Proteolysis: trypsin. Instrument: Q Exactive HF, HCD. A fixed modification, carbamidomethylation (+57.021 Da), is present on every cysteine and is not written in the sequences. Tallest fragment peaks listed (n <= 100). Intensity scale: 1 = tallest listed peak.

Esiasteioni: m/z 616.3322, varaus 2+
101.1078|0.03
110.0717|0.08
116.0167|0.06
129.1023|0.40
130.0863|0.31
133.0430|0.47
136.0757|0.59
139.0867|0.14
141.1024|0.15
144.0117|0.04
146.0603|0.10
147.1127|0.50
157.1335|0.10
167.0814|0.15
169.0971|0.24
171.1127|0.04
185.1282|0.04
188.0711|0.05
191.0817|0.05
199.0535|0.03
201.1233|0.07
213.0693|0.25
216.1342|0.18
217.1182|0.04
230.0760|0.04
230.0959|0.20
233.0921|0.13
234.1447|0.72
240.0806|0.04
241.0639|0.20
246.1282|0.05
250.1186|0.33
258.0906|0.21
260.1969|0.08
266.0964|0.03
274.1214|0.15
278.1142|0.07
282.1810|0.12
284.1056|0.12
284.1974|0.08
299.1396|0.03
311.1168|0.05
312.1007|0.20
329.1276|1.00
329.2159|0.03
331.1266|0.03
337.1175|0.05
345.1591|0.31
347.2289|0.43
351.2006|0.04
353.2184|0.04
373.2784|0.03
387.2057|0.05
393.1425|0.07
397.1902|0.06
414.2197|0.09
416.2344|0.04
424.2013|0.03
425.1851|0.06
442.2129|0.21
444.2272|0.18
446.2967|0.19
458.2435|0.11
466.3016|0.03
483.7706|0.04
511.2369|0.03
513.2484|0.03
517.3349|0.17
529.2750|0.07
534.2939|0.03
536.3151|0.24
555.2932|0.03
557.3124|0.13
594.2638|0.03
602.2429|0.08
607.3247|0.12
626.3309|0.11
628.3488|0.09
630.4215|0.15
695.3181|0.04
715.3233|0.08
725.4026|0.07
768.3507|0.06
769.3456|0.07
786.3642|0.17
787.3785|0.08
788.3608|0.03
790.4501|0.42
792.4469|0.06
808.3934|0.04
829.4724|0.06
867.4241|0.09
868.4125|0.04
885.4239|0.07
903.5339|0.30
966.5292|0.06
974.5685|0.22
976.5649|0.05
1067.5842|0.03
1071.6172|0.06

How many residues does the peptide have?
11 amino acid residues.

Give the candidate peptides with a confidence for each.
1) CPALCLAVLSK, high

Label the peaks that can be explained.
101.1078 -> imm(K); 129.1023 -> y1-H2O; 130.0863 -> y1-NH3; 133.0430 -> a1; 141.1024 -> internal PA-CO; 147.1127 -> y1; 157.1335 -> internal AL-CO; 169.0971 -> internal PA; 171.1127 -> internal AV; 185.1282 -> internal AL; 201.1233 -> internal LS; 216.1342 -> y2-H2O; 217.1182 -> y2-NH3; 230.0959 -> a2; 234.1447 -> y2; 240.0806 -> b2-H2O; 246.1282 -> internal LC-CO; 258.0906 -> b2; 274.1214 -> internal LC; 282.1810 -> internal PAL; 284.1974 -> internal LAV; 311.1168 -> b3-H2O; 329.1276 -> b3; 329.2159 -> y3-H2O; 345.1591 -> internal ALC; 347.2289 -> y3; 387.2057 -> internal LCL; 414.2197 -> a4; 424.2013 -> b4-H2O; 442.2129 -> b4; 444.2272 -> internal CLAV; 446.2967 -> y4; 458.2435 -> internal ALCL; 517.3349 -> y5; 536.3151 -> y10^2; 555.2932 -> internal PALCL; 602.2429 -> b5; 607.3247 -> p-H2O^2; 626.3309 -> internal PALCLA; 630.4215 -> y6; 715.3233 -> b6; 768.3507 -> b7-H2O; 786.3642 -> b7; 790.4501 -> y7; 867.4241 -> b8-H2O; 885.4239 -> b8; 903.5339 -> y8; 974.5685 -> y9; 1071.6172 -> y10